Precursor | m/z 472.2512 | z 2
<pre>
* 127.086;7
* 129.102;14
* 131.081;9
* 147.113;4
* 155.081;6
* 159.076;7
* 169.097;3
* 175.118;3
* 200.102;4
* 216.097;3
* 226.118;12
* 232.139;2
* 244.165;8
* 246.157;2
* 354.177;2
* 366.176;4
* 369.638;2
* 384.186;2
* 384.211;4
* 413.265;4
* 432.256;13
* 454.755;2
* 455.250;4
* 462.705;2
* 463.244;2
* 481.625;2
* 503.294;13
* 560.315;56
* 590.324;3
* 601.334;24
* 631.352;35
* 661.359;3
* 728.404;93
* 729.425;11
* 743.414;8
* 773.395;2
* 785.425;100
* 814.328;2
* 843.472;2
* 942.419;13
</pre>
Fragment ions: 175.118: y1, 232.139: y2, 432.256: y4, 503.294: y5, 560.315: y6, 631.352: y7, 728.404: y8, 785.425: y9, 159.076: b2, 216.097: b3, 384.186: b5, 384.211: y9-H2O++, 366.176: b5-H2O, 131.081: a2, 463.244: precursor-H2O++, 127.086: internal-GP-CO, 155.081: internal-GP, 169.097: internal-PA, 200.102: internal-AGA, 226.118: internal-AGP
Best candidate: SAGPAGATVGR
Match probability: 99%
PTMs: none | Molecular formula: C38H66N14O14 | Calculated mass: 942.4883 Da | Mass error: -0.5 ppm | Backbone bonds with an ion: 8 of 10 | Organism: Mus musculus | Neutral mass: 942.488 Da | Stretches of unproven order: S1-A2, T8-V9

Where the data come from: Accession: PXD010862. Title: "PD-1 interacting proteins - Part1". The material is from Mus musculus. Sample details: material: CD4+ effector T cells; extract: Strep-Tactin affinity purification of PD-1 complexes. Enzyme: trypsin. The peptides were measured on Orbitrap Fusion Lumos. Fragments with a clear isotope pattern were recalculated as singly charged ions.